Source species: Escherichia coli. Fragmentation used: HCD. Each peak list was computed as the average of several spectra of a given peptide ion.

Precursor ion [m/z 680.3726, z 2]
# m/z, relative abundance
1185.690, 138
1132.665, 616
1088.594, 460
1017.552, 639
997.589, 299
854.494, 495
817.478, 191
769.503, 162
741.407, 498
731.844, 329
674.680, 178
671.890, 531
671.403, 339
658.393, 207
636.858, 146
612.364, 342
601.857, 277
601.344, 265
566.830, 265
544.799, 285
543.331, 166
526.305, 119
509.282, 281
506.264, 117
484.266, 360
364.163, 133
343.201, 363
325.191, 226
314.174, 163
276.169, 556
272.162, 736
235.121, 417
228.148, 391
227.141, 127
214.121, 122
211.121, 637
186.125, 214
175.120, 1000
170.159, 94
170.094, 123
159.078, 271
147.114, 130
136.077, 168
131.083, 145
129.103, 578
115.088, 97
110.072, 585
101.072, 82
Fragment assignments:
mz,ion
175.120,y1
484.266,y4
612.364,y5
741.407,y6
854.494,y7
1017.552,y8
509.282,y8²⁺
1088.594,y9
544.799,y9²⁺
601.344,y10²⁺
636.858,y11²⁺
159.078,b2
272.162,b3
343.201,b4
506.264,b5
228.148,y2-H2O
325.191,b4-H2O
131.083,a2
110.072,imm H
136.077,imm Y
Best candidate: SALAYLEKHTAR
Probability: 0.99
Modified residues: none
Theoretical neutral mass: 1358.7306 Da
Explained intensity: 52%
Protein: Putative monooxygenase YdhR (ydhR, P0ACX3)
Location: 61-72
Taxon: Escherichia coli